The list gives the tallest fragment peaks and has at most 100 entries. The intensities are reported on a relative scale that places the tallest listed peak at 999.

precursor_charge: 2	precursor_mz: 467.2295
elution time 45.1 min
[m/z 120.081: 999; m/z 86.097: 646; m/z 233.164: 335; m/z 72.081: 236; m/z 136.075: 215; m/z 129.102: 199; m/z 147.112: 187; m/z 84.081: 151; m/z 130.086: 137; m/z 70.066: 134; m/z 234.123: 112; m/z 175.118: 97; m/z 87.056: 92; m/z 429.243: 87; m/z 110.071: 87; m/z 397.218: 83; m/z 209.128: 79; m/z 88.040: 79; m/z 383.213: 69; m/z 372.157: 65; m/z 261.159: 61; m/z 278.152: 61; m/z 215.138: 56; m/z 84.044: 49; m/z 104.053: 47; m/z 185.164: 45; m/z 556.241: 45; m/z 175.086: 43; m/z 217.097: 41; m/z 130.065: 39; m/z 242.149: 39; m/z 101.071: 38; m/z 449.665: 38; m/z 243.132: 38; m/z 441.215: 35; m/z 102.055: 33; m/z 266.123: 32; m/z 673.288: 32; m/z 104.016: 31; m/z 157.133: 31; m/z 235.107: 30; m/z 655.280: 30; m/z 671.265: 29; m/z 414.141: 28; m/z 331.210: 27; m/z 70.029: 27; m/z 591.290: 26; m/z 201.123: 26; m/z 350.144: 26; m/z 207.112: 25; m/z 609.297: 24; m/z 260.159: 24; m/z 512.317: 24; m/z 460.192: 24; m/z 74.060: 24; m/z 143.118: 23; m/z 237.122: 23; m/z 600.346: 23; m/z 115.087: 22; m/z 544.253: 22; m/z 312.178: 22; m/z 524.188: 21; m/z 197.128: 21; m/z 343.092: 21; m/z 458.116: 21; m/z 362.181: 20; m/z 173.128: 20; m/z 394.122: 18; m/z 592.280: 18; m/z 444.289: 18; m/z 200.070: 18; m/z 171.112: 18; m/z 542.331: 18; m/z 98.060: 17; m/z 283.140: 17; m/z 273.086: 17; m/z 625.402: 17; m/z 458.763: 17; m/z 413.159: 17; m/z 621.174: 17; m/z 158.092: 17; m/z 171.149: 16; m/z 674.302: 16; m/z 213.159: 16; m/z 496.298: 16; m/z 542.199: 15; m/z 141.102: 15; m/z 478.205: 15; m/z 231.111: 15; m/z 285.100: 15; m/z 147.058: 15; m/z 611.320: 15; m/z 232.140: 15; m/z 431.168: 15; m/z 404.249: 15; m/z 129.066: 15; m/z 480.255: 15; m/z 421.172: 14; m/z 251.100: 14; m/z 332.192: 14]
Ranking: {"FLEM[Oxidation]HQL": "95%"}
Calculated mass: 932.4426 Da | Share of listed intensity explained: 44% | From protein: Phosphoserine aminotransferase (PSAT1, Q9Y617) | Residues whose order the peaks leave open: F1-L2, Q6-L7
Peak annotations:
* 84.04 = Imm-E-H2O
* 86.10 = Imm-L/I
* 101.07 = Imm-Q
* 102.06 = Imm-E
* 104.05 = Imm-M
* 110.07 = Imm-H
* 120.08 = Imm-F
* 233.16 = a2
* 242.15 = y2-H2O
* 243.13 = y2-NH3
* 260.16 = y2
* 261.16 = b2
* 397.22 = y3
* 413.16 = int(M[Oxidation]HQ)
* 414.14 = int(EM[Oxidation]H)
* 480.26 = y4-CH4SO
* 542.20 = int(EM[Oxidation]HQ)
* 544.25 = y4
* 609.30 = y5-CH4SO
* 655.28 = y5-H2O
* 673.29 = y5

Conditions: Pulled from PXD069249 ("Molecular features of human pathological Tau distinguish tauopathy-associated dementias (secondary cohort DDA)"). The specimen is from Homo sapiens. Conditions of this sample: material: brain tissue, Brodmann area 39; extract: sarkosyl-insoluble fraction; clinical group: corticobasal degeneration. The peptides come from proteins digested with trypsin. The instrument in this experiment was Q Exactive HF; ions were fragmented by HCD.